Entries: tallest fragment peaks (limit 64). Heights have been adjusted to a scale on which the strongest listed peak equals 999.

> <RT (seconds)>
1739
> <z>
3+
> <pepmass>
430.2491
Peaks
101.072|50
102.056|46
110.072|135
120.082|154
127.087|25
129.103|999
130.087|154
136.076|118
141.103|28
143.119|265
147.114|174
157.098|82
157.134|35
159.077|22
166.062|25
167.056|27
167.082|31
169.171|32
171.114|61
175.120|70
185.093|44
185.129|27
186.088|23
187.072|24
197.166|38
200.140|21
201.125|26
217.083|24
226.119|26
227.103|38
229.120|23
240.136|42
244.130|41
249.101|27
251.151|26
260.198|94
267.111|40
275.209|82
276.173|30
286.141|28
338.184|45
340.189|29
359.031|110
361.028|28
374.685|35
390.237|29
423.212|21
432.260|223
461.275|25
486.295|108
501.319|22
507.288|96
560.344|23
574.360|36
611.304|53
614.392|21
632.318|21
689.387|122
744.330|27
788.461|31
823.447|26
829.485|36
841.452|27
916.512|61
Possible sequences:
1) FKPSSQKPELK, almost certain, 99%
PTMs: none
Calculated mass: 1287.7187 Da
Mass error: +5.3 ppm
Order taken from the database: F1-K2, S5-Q6, P8-E9
Ion assignments:
| m/z | ion |
|---|---|
| 129.103 | y1-H2O |
| 147.114 | y1 |
| 120.082 | F immonium |
| 130.087 | y1-NH3 |
| 486.295 | y4 |
| 507.288 | y9 2+ |
| 260.198 | y2 |
| 916.512 | y8 |
| 101.072 | Q immonium |
| 102.056 | E immonium |
| 829.485 | y7 |
| 276.173 | b2 |
| 340.189 | internal PEL |
| 614.392 | y5 |

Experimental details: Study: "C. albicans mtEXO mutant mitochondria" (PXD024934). Derived from Candida albicans. Sample details: material: isolated mitochondria; extract: FASP trypsin digest. Protein digestion was performed with trypsin. The fragmentation method was HCD, and the measurements were made on LTQ Orbitrap Elite.